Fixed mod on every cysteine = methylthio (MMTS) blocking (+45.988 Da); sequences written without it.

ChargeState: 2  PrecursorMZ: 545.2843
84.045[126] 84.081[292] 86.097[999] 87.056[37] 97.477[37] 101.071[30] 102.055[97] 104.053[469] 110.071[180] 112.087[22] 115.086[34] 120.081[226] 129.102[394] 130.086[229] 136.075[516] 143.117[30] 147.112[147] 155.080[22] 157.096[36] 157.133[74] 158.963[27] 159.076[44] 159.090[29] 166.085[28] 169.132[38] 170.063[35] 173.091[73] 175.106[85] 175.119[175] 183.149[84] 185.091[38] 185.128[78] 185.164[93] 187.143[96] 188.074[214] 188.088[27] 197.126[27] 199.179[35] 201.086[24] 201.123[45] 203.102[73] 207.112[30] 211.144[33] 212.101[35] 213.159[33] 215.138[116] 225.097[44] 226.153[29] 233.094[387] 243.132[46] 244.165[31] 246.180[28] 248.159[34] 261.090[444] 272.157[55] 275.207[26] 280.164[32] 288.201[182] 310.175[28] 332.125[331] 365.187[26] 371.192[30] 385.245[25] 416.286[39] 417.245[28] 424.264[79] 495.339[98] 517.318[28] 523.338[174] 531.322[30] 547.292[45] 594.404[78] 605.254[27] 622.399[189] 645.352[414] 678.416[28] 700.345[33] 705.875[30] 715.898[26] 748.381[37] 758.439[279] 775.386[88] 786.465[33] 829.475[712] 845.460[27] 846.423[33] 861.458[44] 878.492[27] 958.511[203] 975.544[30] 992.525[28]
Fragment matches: 86.097 = imm. L/I; 829.475 = y7; 104.053 = imm. M; 261.090 = b2; 645.352 = y5; 233.094 = a2; 332.125 = b3; 758.439 = y6; 958.511 = y8; 288.201 = y2; 175.119 = y1; 84.045 = imm. E-H2O; 215.138 = internal-EI-CO; 102.055 = imm. E; 185.164 = internal-LV-CO; 185.128 = internal-AL; 157.133 = internal-AL-CO; 173.091 = internal-EA-CO; 243.132 = internal-EI; 213.159 = internal-LV; 417.245 = y3; 201.086 = internal-EA; 112.087 = imm. R-NH3
Putative peptide: MEALVEEIR
ID confidence: 99%
PTMs: none | Elemental formula: C46H80N12O16S | Calculated mass: 1088.5536 Da | Precursor mass error: +0.4 ppm | Share of listed intensity explained: 53% | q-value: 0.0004 | Protein: Benzil reductase ((S)-benzoin forming) IRC24 (IRC24, P40580) | Protein positions: 66-74 | Protein's organism: Saccharomyces cerevisiae | Precursor neutral mass: 1088.554 Da | Order taken from the database: V5-E6

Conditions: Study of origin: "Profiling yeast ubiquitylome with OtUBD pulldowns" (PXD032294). The material is from Saccharomyces cerevisiae. The sample: material: whole cell lysate, affinity pulldown eluate; medium: YPD; time: mid-exponential phase. Digestion protease: trypsin. The measurements were made on Q Exactive.